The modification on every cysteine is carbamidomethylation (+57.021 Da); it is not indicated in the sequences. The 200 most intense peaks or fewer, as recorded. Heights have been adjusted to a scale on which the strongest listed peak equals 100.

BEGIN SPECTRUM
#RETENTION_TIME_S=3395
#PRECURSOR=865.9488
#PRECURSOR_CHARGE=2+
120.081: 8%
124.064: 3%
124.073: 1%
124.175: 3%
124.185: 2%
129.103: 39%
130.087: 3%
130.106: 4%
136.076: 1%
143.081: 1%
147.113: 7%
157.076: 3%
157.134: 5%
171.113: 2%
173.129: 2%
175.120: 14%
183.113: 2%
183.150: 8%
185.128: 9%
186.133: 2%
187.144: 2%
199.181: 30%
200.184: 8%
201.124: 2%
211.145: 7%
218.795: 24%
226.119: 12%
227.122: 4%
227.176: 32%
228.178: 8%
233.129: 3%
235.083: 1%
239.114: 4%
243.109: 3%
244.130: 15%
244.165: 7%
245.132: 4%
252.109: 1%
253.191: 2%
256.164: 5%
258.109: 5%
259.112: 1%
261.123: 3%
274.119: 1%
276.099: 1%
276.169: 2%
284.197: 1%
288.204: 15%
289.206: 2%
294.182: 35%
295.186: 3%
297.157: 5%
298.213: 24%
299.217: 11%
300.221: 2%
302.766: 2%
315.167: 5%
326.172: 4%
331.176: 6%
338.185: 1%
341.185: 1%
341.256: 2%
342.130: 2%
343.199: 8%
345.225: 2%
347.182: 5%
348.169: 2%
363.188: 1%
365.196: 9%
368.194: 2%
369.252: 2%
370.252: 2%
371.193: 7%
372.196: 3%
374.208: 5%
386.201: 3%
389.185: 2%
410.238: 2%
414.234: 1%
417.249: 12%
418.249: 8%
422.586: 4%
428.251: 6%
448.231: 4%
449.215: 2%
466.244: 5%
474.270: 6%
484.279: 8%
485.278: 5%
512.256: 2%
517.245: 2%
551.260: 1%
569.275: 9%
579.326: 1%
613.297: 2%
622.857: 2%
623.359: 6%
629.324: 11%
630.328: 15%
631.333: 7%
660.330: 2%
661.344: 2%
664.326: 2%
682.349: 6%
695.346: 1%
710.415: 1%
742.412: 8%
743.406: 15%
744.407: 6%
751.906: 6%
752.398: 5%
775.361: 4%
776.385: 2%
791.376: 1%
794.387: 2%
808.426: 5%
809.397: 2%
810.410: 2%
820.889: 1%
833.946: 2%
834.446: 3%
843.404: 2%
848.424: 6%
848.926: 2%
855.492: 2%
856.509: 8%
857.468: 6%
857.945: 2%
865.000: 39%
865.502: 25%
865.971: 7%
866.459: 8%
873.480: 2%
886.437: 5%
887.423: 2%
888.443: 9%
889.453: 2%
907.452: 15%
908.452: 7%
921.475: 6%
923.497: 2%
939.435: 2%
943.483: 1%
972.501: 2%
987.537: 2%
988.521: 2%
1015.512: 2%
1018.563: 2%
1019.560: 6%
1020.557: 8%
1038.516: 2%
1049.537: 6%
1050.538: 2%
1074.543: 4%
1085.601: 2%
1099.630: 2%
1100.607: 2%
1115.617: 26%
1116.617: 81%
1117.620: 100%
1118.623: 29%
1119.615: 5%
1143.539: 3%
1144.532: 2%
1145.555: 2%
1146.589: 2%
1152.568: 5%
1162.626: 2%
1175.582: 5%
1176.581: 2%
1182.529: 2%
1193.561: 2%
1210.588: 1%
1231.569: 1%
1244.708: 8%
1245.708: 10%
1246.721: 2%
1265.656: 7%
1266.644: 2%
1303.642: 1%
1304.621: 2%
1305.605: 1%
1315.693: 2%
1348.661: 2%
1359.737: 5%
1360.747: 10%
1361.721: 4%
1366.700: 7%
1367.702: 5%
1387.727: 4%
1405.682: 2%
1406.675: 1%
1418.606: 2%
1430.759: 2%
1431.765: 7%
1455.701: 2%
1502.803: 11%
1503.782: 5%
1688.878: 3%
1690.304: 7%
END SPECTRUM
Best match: LNHTLNDLQIGW(+31.99)FK
Estimated probability: 0.40
Competing matches: another sequence or form, 0.60
Precursor neutral mass: 1729.883 Da
Fragment annotation: 120.081: imm. F | 129.103: y1-H2O | 130.087: y1-NH3 | 130.106: y1-H2O iso1 | 147.113: y1 | 276.169: y2-H2O | 294.182: y2 | 295.186: y2 iso1 | 347.182: b3-H2O | 348.169: b3-NH3 | 365.196: b3 | 448.231: b4-H2O | 449.215: b4-NH3 | 466.244: b4 | 512.256: y3 | 551.260: y4-H2O | 569.275: y4 | 579.326: b5 | 682.349: y5 | 752.398: y12(2+) | 791.376: b7-NH3 | 809.397: y13(2+) | 810.410: y6 | 921.475: b8 | 923.497: y7 | 1038.516: y8 | 1049.537: b9 | 1050.538: b9 iso1 | 1152.568: y9 | 1162.626: b10 | 1265.656: y10 | 1366.700: y11 | 1367.702: y11 iso1 | 1503.782: y12

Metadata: Sample from Drosophila melanogaster. Sample conditions: material: flight muscle. The protease here was trypsin. Instrument used: Q Exactive HF. Fragmentation used: HCD.